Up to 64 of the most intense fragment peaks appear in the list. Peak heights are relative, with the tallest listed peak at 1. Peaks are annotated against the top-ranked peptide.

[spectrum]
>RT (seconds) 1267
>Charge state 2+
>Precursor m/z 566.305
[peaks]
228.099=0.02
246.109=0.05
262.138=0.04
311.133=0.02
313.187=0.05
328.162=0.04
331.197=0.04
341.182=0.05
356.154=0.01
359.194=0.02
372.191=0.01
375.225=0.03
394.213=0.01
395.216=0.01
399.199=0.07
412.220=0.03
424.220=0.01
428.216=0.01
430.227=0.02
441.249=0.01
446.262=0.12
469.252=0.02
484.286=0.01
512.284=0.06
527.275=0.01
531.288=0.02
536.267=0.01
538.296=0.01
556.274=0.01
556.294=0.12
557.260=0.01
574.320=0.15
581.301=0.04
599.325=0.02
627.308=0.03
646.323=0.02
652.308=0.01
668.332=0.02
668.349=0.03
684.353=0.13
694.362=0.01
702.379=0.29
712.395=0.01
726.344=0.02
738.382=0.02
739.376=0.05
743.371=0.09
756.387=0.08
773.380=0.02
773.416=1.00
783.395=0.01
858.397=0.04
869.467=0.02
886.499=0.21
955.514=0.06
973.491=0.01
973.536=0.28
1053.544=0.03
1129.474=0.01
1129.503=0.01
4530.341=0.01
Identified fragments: 262.138 y2, 375.225 y3, 446.262 y4, 574.320 y5, 702.379 y6, 773.416 y7, 886.499 y8, 973.536 y9, 246.109 b3, 359.194 b4, 430.227 b5, 756.387 y7-NH3, 869.467 y8-NH3, 955.514 y9-H2O, 228.099 b3-H2O, 341.182 b4-H2O, 412.220 b5-H2O, 668.332 b7-H2O, 739.376 b8-H2O, 331.197 a4, 313.187 IAQ internal, 328.162 AQQ internal, 399.199 AQQA internal, 428.216 QAID internal, 441.249 IAQQ internal
Shortlist: {"SASIAQQAIDK": "high, 99%"}
Modifications: none | Elemental formula: C47H82N14O18 | Calculated monoisotopic mass: 1130.5932 Da | Cleavages seen: 8 of 10 | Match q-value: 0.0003 | Observed mass: 1130.595 Da | Order not fixed by the main ion series: S1-A2, D10-K11

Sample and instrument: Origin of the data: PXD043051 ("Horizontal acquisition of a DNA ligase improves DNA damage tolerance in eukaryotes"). The biological material was derived from Adineta vaga. Experimental condition: material: whole animal soluble protein extract. Protein digestion was performed with trypsin. Spectra were acquired on timsTOF Pro.